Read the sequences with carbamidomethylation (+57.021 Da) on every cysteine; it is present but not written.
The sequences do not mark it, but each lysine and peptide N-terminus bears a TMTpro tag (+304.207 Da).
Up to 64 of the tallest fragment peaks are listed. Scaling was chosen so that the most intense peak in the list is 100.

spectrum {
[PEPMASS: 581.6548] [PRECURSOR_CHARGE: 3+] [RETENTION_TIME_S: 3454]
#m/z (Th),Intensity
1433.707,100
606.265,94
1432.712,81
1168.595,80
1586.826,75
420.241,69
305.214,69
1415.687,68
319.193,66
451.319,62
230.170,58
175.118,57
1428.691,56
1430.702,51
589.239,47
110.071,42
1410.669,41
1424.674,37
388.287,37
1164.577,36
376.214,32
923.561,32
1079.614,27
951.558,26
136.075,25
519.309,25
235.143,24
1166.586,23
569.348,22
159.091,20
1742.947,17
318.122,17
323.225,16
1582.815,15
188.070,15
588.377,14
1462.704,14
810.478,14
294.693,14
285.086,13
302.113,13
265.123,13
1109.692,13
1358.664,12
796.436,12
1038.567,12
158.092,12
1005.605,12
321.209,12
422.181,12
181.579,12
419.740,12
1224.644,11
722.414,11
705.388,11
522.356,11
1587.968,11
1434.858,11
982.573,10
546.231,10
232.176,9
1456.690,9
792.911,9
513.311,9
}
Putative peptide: DVWKPSSCR
P(correct): 99%
Competing matches: none
Elemental formula: C64[13C]14H125N17[15N]4O21S; Calculated mass: 1741.9431 Da; Share of listed intensity explained: 26%; Cleavages seen: 6 of 8; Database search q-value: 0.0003; Source protein: Collagen alpha-1(II) chain (Col2a1, P28481)
Peaks accounted for:
175.12 → y1
422.18 → y3
606.27 → y5
1038.57 → y6
1224.64 → y7
420.24 → b1
519.31 → b2
705.39 → b3
569.35 → b4++
158.09 → y1-NH3
318.12 → y2-NH3
589.24 → y5-NH3
1742.95 → p
159.09 → Imm-W
305.21 → cleaved tag

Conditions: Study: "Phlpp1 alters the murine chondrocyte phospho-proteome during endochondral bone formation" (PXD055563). Origin (species): Mus musculus. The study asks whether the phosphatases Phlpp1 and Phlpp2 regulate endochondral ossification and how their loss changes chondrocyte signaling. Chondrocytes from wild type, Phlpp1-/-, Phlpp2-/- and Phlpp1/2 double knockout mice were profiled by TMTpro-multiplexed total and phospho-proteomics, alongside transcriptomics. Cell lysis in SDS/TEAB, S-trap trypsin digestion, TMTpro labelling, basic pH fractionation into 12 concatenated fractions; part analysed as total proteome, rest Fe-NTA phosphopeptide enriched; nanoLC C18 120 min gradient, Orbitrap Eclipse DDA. Conditions of this sample: material: chondrocytes; extract: total protein (unenriched); fraction: 01. Proteolysis: trypsin.